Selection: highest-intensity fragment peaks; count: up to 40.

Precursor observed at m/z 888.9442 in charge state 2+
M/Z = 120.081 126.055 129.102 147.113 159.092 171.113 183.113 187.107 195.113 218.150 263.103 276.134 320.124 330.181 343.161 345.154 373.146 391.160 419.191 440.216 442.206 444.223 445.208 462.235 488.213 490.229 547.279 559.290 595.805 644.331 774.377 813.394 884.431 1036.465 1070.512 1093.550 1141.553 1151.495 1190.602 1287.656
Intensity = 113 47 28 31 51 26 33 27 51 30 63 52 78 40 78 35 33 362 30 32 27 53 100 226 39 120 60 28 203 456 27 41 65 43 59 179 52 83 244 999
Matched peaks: 147.113 -> y1 | 218.150 -> y2 | 1093.550 -> y10 | 547.279 -> y10++ | 1190.602 -> y11 | 595.805 -> y11++ | 1287.656 -> y12 | 644.331 -> y12++ | 276.134 -> b3 | 391.160 -> b4 | 490.229 -> b5 | 129.102 -> y1-H2O | 373.146 -> b4-H2O | 462.235 -> a5 | 195.113 -> PP internal | 263.103 -> FD internal | 320.124 -> GFD internal | 419.191 -> GFDV internal | 120.081 -> imm. F | 159.092 -> imm. W
Proposed peptide: AGFDVPPPAATMFAWAK
Match probability: 90%
Lower-ranked matches: none close
Calculated mass: 1775.8705 Da
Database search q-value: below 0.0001

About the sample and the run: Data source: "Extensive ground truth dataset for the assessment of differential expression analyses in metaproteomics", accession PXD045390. Digest: trypsin. Peptides were fragmented with HCD and the spectra were recorded on Orbitrap Exploris 480.